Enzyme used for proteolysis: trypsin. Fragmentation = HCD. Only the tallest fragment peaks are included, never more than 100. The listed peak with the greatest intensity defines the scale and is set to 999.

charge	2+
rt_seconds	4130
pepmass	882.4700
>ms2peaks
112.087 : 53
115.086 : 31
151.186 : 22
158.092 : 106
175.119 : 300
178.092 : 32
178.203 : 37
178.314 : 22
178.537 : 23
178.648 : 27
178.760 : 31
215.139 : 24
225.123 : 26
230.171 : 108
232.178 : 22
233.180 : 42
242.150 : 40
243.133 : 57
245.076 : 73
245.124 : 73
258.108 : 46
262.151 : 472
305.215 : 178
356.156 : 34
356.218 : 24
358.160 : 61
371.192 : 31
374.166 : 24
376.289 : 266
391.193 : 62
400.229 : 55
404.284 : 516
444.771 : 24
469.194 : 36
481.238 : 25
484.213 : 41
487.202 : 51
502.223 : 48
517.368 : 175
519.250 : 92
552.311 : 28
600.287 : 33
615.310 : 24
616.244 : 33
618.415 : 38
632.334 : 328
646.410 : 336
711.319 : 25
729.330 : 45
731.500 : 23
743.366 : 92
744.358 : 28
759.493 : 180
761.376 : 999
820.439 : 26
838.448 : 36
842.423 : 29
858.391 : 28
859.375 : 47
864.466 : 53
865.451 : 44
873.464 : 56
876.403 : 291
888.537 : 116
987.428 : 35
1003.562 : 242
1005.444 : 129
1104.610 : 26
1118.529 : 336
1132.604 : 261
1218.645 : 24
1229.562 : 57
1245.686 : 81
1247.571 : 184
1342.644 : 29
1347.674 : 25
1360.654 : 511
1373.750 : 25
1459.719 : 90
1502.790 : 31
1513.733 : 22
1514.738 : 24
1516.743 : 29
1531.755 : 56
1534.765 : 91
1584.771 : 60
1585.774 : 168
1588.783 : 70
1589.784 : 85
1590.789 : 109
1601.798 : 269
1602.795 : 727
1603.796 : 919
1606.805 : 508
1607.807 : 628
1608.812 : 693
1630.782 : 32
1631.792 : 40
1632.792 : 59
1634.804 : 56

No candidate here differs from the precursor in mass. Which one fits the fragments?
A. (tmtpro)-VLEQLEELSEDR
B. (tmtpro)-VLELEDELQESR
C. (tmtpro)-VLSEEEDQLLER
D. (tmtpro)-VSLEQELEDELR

Choice B ((tmtpro)-VLELEDELQESR). Series b and y, matched ions: 7 for A, 21 for B, 6 for C and 4 for D.

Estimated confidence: firm
Identified fragments: 112.087 -> imm(R-NH3) | 158.092 -> y1-NH3 | 175.119 -> y1 | 215.139 -> int. LE-CO | 225.123 -> int. LE-H2O | 242.150 -> int. LQ | 243.133 -> int. LE | 245.076 -> int. ED | 245.124 -> y2-NH3 | 258.108 -> int. QE | 262.151 -> y2 | 305.215 -> intact tag | 356.218 -> int. LEL | 358.160 -> int. LED | 371.192 -> int. ELQ | 374.166 -> y3-NH3 | 376.289 -> a1 | 391.193 -> y3 | 404.284 -> b1 | 487.202 -> int. ELED | 502.223 -> y4-NH3 | 517.368 -> b2 | 519.250 -> y4 | 615.310 -> y5-NH3 | 618.415 -> a3 | 632.334 -> y5 | 646.410 -> b3 | 731.500 -> a4 | 743.366 -> y6-H2O | 744.358 -> y6-NH3 | 759.493 -> b4 | 761.376 -> y6 | 858.391 -> y7-H2O | 859.375 -> y7-NH3 | 873.464 -> prec-H2O++ | 876.403 -> y7 | 888.537 -> b5 | 987.428 -> y8-H2O | 1003.562 -> b6 | 1005.444 -> y8 | 1104.610 -> a7 | 1118.529 -> y9 | 1132.604 -> b7 | 1229.562 -> y10-H2O | 1245.686 -> b8 | 1247.571 -> y10 | 1342.644 -> y11-H2O | 1360.654 -> y11 | 1373.750 -> b9 | 1502.790 -> b10